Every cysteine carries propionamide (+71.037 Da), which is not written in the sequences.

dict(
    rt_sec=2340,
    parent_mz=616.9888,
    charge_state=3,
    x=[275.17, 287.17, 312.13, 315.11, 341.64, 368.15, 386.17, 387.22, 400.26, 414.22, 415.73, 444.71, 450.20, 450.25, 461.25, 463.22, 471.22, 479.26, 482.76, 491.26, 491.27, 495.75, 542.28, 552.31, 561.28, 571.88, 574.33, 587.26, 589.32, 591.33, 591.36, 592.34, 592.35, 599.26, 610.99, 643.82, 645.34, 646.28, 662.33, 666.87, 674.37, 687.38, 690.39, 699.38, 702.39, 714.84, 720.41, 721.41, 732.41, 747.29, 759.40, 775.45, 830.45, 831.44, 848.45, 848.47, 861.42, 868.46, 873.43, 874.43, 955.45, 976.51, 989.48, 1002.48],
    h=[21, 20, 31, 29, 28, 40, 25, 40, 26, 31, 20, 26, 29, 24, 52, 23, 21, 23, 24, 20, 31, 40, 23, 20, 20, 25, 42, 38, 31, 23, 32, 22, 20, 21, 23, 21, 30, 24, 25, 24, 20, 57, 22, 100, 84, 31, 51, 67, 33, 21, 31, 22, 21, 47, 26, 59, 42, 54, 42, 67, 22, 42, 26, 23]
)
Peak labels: 287.17 (y3) | 400.26 (y4) | 699.38 (y7) | 873.43 (y8) | 479.26 (b4) | 592.34 (b5) | 720.41 (b6) | 848.47 (b8) | 976.51 (b9) | 461.25 (b4-H2O) | 574.33 (b5-H2O) | 702.39 (b6-H2O) | 387.22 (b7-H2O^2) | 830.45 (b8-H2O) | 831.44 (b8-NH3) | 415.73 (b8-H2O^2) | 450.25 (internal-HIQA)
Ranking:
1) EIVHIQAGQCGNQIGT(-h2o)K [0.85]
Mods: dehydration on T16 | Monoisotopic mass: 1847.9312 Da | Mass error: +7.2 ppm | Cleavages seen: 8 of 16 | Observed mass: 1847.945 Da | Order taken from the database: E1-H4, A7-G8, G11-Q13, G15-K17

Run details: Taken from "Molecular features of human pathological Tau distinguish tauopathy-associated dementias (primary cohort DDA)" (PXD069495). The sample material stems from Homo sapiens. Recorded for this sample: material: cerebral cortex; clinical group: Alzheimer disease; extract: sarkosyl-insoluble fraction. Protein cleavage by trypsin. The data come from timsTOF Pro.